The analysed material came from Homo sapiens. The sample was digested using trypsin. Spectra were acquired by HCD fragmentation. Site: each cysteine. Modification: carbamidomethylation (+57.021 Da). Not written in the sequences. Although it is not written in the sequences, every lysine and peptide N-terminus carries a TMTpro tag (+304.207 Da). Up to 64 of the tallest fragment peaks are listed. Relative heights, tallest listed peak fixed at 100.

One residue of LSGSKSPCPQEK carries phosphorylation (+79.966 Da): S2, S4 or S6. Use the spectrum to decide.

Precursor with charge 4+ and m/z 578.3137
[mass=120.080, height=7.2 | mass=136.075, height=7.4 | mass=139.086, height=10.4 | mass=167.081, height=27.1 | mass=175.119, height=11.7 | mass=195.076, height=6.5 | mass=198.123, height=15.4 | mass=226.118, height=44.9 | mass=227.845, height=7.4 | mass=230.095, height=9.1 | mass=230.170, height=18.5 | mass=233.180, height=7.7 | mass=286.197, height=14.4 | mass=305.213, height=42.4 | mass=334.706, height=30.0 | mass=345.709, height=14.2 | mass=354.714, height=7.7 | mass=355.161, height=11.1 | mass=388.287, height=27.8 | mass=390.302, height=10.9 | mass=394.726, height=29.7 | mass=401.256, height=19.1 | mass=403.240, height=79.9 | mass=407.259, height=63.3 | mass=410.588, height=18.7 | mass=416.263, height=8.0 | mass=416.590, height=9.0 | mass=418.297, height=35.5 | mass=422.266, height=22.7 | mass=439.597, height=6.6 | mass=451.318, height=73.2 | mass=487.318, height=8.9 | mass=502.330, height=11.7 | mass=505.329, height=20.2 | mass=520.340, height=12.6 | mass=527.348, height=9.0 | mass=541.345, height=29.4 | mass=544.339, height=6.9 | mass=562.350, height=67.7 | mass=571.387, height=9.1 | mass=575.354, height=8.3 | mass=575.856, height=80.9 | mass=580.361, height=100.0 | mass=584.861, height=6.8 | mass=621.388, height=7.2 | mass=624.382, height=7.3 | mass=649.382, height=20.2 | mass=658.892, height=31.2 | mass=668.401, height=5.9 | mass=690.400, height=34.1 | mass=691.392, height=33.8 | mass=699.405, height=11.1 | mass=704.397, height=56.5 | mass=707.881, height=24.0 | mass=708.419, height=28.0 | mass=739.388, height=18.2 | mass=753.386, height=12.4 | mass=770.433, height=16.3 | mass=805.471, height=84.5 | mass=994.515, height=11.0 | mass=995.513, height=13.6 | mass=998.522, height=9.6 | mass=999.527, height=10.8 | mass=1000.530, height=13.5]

Ion evidence (b5++ at 541.345 and b4 at 649.382) fits S6, not S4. The site that agrees with b2 at 505.329, b5++ at 541.345 and b4 at 649.382 is S6 and not S2. The site turns out to be S6: LSGSKS(+79.97)PCPQEK.

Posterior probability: 0.99
Fragment ions: 580.361 = y2; 805.471 = y4; 575.856 = b6-H3PO4++; 403.240 = y4++; 451.318 = y1; 562.350 = b3; 704.397 = b8-H3PO4++; 226.118 = internal PQ; 305.213 = tag ion; 418.297 = b1; 691.392 = y3-NH3; 394.726 = y4-NH3++; 541.345 = b5++; 708.419 = y3; 505.329 = b2; 649.382 = b4; 198.123 = internal PQ-CO; 345.709 = y3-H2O++; 520.340 = internal SK; 753.386 = b8++; 502.330 = internal SK-H2O; 355.161 = internal PQE; 390.302 = a1; 487.318 = b2-H2O; 354.714 = y3++; 624.382 = b7-H3PO4++; 621.388 = a4; 544.339 = b3-H2O